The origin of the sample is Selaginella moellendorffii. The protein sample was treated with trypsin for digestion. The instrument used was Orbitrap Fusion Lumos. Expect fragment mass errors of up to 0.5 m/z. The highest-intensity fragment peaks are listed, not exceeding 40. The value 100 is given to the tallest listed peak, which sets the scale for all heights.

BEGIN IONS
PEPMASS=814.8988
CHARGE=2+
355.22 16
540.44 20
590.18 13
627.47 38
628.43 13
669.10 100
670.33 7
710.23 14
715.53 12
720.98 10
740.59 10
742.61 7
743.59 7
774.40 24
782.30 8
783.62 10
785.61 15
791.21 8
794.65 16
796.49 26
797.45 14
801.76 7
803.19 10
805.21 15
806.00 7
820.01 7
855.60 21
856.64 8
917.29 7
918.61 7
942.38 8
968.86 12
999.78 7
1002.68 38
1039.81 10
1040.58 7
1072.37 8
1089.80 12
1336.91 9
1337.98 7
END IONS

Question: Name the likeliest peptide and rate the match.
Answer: YEPAEALDISPNPGR [0.99]

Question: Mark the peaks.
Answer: {"y5": 540.44, "y6": 627.47, "y7": 740.59, "y8": 855.60, "y9": 968.86, "y10": 1039.81, "y13": 1336.91, "y13²⁺": 669.10, "b5": 590.18, "b7": 774.40, "b9": 1002.68, "b10": 1089.80, "y6 iso1": 628.43, "y8 iso1": 856.64, "y13 iso1": 1337.98}

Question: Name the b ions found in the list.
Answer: b5, b7, b9 and b10.